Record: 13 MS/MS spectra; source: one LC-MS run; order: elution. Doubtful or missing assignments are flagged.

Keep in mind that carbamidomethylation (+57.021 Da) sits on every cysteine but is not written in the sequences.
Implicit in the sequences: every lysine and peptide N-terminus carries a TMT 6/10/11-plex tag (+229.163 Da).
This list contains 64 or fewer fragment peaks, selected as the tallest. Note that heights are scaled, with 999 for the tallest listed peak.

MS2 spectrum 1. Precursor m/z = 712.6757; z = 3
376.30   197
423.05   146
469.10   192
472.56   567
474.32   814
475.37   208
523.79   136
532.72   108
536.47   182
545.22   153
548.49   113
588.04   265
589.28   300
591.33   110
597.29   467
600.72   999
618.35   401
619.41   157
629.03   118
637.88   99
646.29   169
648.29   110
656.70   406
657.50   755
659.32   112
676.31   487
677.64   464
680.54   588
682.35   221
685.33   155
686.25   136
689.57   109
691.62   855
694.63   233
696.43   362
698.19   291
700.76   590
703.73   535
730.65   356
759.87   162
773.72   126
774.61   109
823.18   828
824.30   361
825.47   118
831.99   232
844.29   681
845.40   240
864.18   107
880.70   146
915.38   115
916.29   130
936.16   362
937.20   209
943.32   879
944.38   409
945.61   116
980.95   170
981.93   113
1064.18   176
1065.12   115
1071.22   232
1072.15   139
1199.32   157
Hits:
1. AMADPEVQQIM[Oxidation]SDPAMR via the M+1 peak 0.85
Modifications: oxidation on M11 | Calculated mass: 2134.0060 Da
Peaks accounted for: 469.10 -> y8²⁺; 474.32 -> y4; 475.37 -> y4 iso1; 532.72 -> y9²⁺; 536.47 -> b8²⁺; 589.28 -> y5; 591.33 -> b9-H2O²⁺; 600.72 -> b9²⁺; 618.35 -> b4; 619.41 -> b4 iso1; 646.29 -> y11²⁺; 656.70 -> b10²⁺; 659.32 -> y6-NH3; 676.31 -> y6; 730.65 -> b11²⁺; 773.72 -> b12²⁺; 823.18 -> y7; 824.30 -> y7 iso1; 844.29 -> b6; 845.40 -> b6 iso1; 915.38 -> b15²⁺ or a7; 936.16 -> y8; 937.20 -> y8 iso1; 943.32 -> b7; 944.38 -> b7 iso1; 980.95 -> b16²⁺

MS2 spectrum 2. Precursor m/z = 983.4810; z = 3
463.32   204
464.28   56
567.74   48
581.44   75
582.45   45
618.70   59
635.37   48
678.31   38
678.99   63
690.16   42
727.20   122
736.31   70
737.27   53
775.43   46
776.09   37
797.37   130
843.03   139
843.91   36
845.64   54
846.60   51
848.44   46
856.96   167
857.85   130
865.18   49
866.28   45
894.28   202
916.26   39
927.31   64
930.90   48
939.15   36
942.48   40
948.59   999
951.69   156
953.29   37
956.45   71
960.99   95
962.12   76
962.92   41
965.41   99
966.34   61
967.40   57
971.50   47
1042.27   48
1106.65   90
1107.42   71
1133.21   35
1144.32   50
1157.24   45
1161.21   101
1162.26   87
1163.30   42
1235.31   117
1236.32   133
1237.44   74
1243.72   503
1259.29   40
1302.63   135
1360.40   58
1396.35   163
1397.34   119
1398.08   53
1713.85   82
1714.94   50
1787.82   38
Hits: unknown

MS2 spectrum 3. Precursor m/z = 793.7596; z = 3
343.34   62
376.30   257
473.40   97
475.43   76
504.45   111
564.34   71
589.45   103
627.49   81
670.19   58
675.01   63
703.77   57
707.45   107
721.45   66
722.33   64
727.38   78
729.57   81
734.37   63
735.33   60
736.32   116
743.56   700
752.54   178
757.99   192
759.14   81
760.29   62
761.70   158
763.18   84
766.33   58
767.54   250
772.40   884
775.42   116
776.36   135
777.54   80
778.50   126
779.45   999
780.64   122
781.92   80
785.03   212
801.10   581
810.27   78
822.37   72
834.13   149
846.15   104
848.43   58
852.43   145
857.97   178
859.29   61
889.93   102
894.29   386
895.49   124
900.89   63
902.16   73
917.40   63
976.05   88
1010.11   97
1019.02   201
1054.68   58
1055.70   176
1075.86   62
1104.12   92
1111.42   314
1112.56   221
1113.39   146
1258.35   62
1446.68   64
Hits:
1. ISFSDDFSKN[Deamidated]GSATSK 0.90
Modifications: deamidation on N10 | Calculated mass: 2378.2574 Da | Precursor error: -0.2 ppm
Peaks accounted for: 343.34 -> b1; 376.30 -> y1; 564.34 -> y3; 743.56 -> y10²⁺ or b9²⁺; 779.45 -> y6 or b5; 801.10 -> y11²⁺ or b10²⁺; 894.29 -> b6 or y7; 902.16 -> y13²⁺; 1010.11 -> y15-H2O²⁺; 1019.02 -> y15²⁺

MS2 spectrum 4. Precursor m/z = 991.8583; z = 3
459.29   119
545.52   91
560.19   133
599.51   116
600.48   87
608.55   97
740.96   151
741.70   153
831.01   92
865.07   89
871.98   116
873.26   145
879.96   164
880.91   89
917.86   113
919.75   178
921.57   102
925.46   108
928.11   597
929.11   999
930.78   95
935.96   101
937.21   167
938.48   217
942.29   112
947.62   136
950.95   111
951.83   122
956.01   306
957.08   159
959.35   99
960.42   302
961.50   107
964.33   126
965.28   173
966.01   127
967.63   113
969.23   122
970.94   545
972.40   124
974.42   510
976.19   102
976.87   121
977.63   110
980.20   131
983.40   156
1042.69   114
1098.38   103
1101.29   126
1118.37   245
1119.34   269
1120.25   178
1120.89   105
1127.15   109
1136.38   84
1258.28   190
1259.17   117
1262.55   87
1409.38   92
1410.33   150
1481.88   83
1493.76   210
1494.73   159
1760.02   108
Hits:
1. MKEPSSPPPAPTSSTFGLQDGNLR via the M+1 peak 0.50
2. MKEPSSPPPAPTSSTFGLQ[Deamidated]DGNLR 0.10
Deamidation and a 13C precursor both add about 1 Da.
Peaks accounted for (best match): 459.29 -> y4; 608.55 -> b7²⁺; 740.96 -> b10²⁺; 831.01 -> y16²⁺ or b12-H2O²⁺; 928.11 -> y18²⁺; 1127.15 -> b18-H2O²⁺; 1136.38 -> b18²⁺

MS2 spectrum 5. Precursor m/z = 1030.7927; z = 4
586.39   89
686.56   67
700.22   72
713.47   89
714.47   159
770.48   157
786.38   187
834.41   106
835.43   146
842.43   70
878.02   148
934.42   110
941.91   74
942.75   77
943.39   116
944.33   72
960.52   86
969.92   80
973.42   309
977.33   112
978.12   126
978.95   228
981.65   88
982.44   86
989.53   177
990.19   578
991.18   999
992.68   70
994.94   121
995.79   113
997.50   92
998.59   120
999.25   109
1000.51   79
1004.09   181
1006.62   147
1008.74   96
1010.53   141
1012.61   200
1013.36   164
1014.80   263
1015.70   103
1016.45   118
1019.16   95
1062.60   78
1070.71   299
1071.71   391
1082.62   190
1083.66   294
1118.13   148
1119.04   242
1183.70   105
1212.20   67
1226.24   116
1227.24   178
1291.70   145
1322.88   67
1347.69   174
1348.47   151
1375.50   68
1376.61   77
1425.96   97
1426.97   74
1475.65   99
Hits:
1. VM[Oxidation]SNLVEHNGVLESEAGQPQALGSSGTCSSLKK via the M+2 peak 0.80
2. VM[Oxidation]SNLVEHN[Deamidated]GVLESEAGQPQALGSSGTCSSLKK via the M+1 peak 0.05
Deamidation and a 13C precursor both add about 1 Da.
Peaks accounted for (best match): 713.47 -> b11²⁺ or y9²⁺; 834.41 -> b13²⁺; 942.75 -> b15²⁺; 978.12 -> b16²⁺; 990.19 -> y15²⁺; 997.50 -> b17-H2O²⁺; 1000.51 -> b7-H2O; 1006.62 -> b17²⁺; 1070.71 -> b18²⁺; 1082.62 -> y17²⁺; 1118.13 -> y18²⁺; 1119.04 -> b19²⁺; 1226.24 -> y20²⁺

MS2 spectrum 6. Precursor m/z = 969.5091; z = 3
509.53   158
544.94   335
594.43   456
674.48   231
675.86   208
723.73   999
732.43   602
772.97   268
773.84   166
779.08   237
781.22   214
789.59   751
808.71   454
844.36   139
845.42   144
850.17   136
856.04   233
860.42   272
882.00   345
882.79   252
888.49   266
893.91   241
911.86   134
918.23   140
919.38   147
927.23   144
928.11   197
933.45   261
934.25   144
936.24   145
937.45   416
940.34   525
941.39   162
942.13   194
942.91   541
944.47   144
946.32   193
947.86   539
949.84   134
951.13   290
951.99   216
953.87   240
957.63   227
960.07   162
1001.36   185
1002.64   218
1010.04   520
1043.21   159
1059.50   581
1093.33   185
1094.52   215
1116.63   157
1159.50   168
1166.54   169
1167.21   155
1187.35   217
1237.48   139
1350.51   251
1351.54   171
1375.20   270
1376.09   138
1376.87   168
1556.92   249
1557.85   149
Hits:
1. YESGDHVAVYPANDSALVN[Deamidated]QLGK 0.90
Modifications: deamidation on N19 | Calculated mass: 2905.4863 Da | Precursor error: +6.6 ppm
Peaks accounted for: 509.53 -> b7²⁺; 544.94 -> b8²⁺; 594.43 -> b9²⁺; 674.48 -> y4; 675.86 -> b10²⁺; 779.08 -> y13²⁺; 781.22 -> b5; 789.59 -> y5; 860.42 -> y14²⁺; 888.49 -> y6; 918.23 -> b15²⁺ or b6; 944.47 -> b16-H2O²⁺; 953.87 -> b16²⁺; 1010.04 -> b17²⁺; 1059.50 -> b18²⁺; 1237.48 -> b21²⁺; 1350.51 -> b10; 1351.54 -> b10 iso1; 1556.92 -> y13; 1557.85 -> y13 iso1

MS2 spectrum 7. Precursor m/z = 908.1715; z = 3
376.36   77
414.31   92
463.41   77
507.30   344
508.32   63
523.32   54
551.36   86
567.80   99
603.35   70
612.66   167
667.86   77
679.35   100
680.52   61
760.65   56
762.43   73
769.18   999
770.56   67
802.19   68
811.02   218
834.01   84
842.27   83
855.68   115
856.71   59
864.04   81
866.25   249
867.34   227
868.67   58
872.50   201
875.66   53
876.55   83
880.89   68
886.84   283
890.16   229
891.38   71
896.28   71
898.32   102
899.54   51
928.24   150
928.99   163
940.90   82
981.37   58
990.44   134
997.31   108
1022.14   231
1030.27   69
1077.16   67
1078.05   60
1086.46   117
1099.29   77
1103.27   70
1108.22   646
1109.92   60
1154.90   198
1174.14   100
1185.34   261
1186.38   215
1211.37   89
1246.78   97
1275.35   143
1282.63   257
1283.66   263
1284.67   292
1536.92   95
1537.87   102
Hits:
1. ALHQYTLEPSEKPFDMK via the M+1 peak 0.98
Modifications: only the fixed ones | Calculated mass: 2720.4816 Da
Peaks accounted for: 414.31 -> b2; 507.30 -> y2; 508.32 -> y2 iso1; 523.32 -> a3; 551.36 -> b3; 679.35 -> b4; 769.18 -> y4; 842.27 -> b5; 866.25 -> y5; 880.89 -> y11-H2O²⁺; 890.16 -> y11²⁺; 928.99 -> b12²⁺; 940.90 -> y12²⁺; 1022.14 -> y13²⁺; 1086.46 -> y14²⁺; 1108.22 -> b15²⁺; 1154.90 -> y15²⁺; 1185.34 -> b8; 1186.38 -> b8 iso1; 1211.37 -> y16²⁺; 1282.63 -> b9

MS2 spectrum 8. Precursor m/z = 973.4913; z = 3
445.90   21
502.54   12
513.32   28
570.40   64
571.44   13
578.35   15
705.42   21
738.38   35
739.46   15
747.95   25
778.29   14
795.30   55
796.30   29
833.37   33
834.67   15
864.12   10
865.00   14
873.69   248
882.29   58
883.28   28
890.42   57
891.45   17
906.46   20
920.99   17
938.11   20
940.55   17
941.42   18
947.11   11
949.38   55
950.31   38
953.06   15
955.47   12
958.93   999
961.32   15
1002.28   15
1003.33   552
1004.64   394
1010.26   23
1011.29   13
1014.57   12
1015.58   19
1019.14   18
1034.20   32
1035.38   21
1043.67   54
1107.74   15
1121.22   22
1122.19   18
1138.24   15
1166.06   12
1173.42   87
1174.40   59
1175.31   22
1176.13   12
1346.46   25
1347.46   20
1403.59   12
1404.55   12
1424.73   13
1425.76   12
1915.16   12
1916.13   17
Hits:
1. GFTGLQGLP[Oxidation]GPPGPSGDQGASGPAGPSGPR 0.35
Peaks accounted for: 445.90 -> b7²⁺; 513.32 -> y5; 705.42 -> b5; 738.38 -> y8; 739.46 -> y8 iso1; 747.95 -> y17²⁺; 795.30 -> y9; 796.30 -> y9 iso1; 873.69 -> y20²⁺; 882.29 -> y10; 883.28 -> y10 iso1; 890.42 -> b7; 891.45 -> b7 iso1; 949.38 -> y22-H2O²⁺; 958.93 -> y22²⁺; 1003.33 -> b8; 1043.67 -> y24²⁺; 1173.42 -> b10; 1174.40 -> b10 iso1

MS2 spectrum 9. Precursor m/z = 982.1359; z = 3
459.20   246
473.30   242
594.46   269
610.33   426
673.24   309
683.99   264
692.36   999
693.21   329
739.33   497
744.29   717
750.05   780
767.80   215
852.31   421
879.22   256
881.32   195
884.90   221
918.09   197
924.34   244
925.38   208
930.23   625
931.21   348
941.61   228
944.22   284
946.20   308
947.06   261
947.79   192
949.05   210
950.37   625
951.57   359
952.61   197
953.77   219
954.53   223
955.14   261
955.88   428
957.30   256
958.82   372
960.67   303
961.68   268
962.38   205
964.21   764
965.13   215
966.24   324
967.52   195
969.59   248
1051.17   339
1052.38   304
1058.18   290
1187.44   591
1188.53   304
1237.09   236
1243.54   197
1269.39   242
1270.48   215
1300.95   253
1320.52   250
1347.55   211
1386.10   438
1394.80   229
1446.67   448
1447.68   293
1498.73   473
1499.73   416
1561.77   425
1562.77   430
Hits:
1. NDITAWQECVNNSMAQ[Deamidated]LEHQAVR 0.55
2. NDITAWQECVN[Deamidated]NSMAQLEHQAVR 0.35
Positional isomers that this scan does not fully resolve.
Peaks accounted for (best match): 459.20 -> b2; 473.30 -> y4; 610.33 -> y5; 673.24 -> b4; 739.33 -> y6; 744.29 -> b5; 750.05 -> y13²⁺; 852.31 -> y7; 879.22 -> y15²⁺; 881.32 -> b13²⁺; 930.23 -> b6; 931.21 -> b6 iso1; 944.22 -> y16²⁺; 1187.44 -> b8 or y20²⁺; 1243.54 -> y21²⁺; 1300.95 -> y22²⁺ or b20²⁺; 1347.55 -> b9; 1386.10 -> b22²⁺; 1446.67 -> b10; 1447.68 -> b10 iso1; 1498.73 -> y13; 1499.73 -> y13 iso1

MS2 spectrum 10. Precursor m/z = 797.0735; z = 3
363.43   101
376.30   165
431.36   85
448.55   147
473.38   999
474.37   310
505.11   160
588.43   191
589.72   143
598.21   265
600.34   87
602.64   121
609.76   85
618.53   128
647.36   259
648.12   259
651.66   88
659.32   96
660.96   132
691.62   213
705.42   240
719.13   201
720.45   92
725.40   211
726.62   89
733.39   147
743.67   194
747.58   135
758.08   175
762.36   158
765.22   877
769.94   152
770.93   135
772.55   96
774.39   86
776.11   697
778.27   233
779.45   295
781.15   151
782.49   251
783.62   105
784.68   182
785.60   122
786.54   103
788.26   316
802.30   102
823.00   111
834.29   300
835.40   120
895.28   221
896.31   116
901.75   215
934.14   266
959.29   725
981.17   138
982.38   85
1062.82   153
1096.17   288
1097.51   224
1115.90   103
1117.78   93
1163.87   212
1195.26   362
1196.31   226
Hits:
1. ESGTDDFN[Deamidated]VWIGLHDPK 0.70
Peaks accounted for: 473.38 -> y2; 474.37 -> y2 iso1; 598.21 -> b9²⁺ or y8²⁺; 647.36 -> y9²⁺; 719.13 -> b5; 725.40 -> y4; 747.58 -> b11²⁺; 776.11 -> b12²⁺; 778.27 -> y11²⁺; 834.29 -> b6; 835.40 -> b6 iso1; 895.28 -> y6; 896.31 -> y6 iso1; 959.29 -> b15²⁺; 981.17 -> b7; 1096.17 -> b8; 1195.26 -> b9; 1196.31 -> b9 iso1

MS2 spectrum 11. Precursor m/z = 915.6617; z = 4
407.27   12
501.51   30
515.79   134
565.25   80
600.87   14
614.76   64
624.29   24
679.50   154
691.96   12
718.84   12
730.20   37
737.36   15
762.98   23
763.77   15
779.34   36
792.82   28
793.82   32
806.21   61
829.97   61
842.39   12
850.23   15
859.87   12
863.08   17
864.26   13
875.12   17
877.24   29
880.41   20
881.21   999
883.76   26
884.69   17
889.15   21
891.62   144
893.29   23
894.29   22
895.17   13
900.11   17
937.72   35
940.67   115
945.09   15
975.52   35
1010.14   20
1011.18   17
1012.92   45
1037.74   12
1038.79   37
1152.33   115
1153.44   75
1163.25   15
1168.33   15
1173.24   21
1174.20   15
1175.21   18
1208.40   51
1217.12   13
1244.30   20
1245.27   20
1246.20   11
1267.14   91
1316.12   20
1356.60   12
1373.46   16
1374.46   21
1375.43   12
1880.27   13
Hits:
1. DCN[Deamidated]CLHVVEPMPVPGHDVEAYCLLCECR 0.70
2. DCNCLHVVEPMPVPGHDVEAYCLLCECR via the M+1 peak 0.05
Deamidation and a 13C precursor both add about 1 Da.
Peaks accounted for (best match): 515.79 -> b6²⁺; 565.25 -> b7²⁺; 614.76 -> b8²⁺; 624.29 -> y4; 679.50 -> b9²⁺; 806.21 -> b19³⁺; 829.97 -> b20³⁺; 891.62 -> y14²⁺ or b13²⁺; 893.29 -> b5; 937.72 -> b22³⁺; 1012.92 -> b24³⁺; 1152.33 -> y19²⁺

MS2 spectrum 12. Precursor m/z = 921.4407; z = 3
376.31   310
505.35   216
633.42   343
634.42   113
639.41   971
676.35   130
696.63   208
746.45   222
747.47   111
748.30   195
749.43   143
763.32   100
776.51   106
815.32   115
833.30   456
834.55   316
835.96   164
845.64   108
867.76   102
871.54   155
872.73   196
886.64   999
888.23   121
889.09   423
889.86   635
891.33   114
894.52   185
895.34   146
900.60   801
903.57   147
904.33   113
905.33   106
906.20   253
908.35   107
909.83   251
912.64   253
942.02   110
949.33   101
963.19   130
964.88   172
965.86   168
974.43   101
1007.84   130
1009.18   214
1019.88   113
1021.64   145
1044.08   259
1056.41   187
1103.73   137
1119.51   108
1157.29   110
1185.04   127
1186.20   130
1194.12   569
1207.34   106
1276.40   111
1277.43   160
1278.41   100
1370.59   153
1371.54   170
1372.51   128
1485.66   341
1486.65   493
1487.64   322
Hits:
1. EFLESQEDYDPCWSLQEK via the M+1 peak 0.60
Peaks accounted for: 376.31 -> y1; 505.35 -> y2; 633.42 -> y3; 634.42 -> y3 iso1; 696.63 -> y9²⁺; 746.45 -> y4; 747.47 -> y4 iso1; 748.30 -> b4; 964.88 -> b13²⁺; 1370.59 -> b9; 1485.66 -> b10

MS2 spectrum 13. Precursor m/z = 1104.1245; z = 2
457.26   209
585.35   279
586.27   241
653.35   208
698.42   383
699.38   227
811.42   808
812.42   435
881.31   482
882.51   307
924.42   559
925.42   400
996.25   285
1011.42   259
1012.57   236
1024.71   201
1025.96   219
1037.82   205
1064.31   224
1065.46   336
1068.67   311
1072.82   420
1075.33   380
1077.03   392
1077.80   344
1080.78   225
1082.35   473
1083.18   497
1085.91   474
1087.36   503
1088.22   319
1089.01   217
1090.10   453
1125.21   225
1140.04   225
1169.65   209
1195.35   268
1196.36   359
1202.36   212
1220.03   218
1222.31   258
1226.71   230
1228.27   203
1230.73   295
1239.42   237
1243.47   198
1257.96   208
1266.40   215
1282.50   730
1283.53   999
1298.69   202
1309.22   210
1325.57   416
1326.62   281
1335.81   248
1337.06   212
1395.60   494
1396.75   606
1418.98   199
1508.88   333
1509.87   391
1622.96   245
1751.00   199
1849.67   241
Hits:
1. QVQLLISAQ[Deamidated]DVENYK 0.70
2. QVQLLISAQDVENYK via the M+1 peak 0.20
Peaks accounted for (best match): 457.26 -> b2; 585.35 -> b3; 653.35 -> y3; 698.42 -> b4; 699.38 -> b4 iso1; 811.42 -> b5; 812.42 -> b5 iso1; 881.31 -> y5; 882.51 -> y5 iso1; 924.42 -> b6; 925.42 -> b6 iso1; 996.25 -> y6; 1011.42 -> b7; 1082.35 -> b8; 1196.36 -> y8; 1283.53 -> y9; 1298.69 -> a10; 1396.75 -> y10; 1509.87 -> y11; 1622.96 -> y12; 1751.00 -> y13; 1849.67 -> y14

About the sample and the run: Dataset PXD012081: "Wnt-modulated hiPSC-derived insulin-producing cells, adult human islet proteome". The sample was taken from Homo sapiens. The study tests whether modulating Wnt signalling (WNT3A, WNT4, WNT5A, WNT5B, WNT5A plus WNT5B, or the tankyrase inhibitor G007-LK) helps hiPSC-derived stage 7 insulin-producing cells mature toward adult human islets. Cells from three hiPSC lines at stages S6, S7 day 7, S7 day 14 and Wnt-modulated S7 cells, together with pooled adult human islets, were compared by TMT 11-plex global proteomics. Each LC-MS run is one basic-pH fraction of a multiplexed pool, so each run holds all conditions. Recorded for this sample: run type: fraction series; material: hiPSC-derived pancreatic endocrine cells and adult pancreatic islets (mixed in TMT pool); extract: basic pH reversed-phase peptide fraction. The protein sample was treated with trypsin for digestion. Mass spectrometer: Orbitrap Fusion. Fragmentation method: CID. Low-resolution MS/MS; allow 0.5 m/z on fragment masses.